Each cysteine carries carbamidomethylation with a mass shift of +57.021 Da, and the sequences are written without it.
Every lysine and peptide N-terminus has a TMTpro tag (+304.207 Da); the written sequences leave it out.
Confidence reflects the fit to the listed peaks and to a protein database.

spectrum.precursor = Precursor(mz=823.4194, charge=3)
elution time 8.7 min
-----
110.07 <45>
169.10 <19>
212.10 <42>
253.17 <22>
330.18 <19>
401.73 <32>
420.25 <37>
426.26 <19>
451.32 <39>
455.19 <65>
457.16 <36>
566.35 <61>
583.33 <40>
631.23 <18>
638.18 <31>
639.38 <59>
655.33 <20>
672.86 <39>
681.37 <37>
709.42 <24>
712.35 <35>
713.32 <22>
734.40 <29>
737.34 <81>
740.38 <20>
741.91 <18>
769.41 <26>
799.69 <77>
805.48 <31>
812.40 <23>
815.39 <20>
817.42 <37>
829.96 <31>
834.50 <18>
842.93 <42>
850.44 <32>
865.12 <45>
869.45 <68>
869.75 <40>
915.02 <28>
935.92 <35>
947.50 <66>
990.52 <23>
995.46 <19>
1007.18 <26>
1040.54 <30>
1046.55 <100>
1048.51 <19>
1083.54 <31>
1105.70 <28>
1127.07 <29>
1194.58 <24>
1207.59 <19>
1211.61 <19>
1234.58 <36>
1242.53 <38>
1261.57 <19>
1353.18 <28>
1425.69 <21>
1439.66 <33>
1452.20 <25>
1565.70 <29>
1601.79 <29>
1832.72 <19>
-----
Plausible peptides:
* DMADLPVPNQDVTSDDK (very high, 99%)
Mods: only the fixed ones
Theoretical neutral mass: 2467.2398 Da
Mass error: -1.4 ppm
Matched intensity: 33%
Species: Homo sapiens
Measured neutral mass: 2467.236 Da
Order taken from the database: M2-D4, P8-N9, D11-V12, T13-S14
Peak assignments: b1 = 420.25, y1 = 451.32, int. PNQD = 455.19, y2 = 566.35, y3 = 681.37, b4 = 737.34, precursor-H2O+++ = 817.42, b5 = 850.44, y5 = 869.45, b6 = 947.50, b7 = 1046.55, y7 = 1083.54, y8-NH3 = 1194.58, y8 = 1211.61, y12-NH3 = 1601.79

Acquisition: The sample was taken from Homo sapiens. The sample: run type: fraction series; material: spinal cord tissue; extract: high-pH reversed-phase peptide fraction; fraction: 54. Enzyme used for proteolysis: trypsin. Instrument and fragmentation method: Orbitrap Astral, HCD.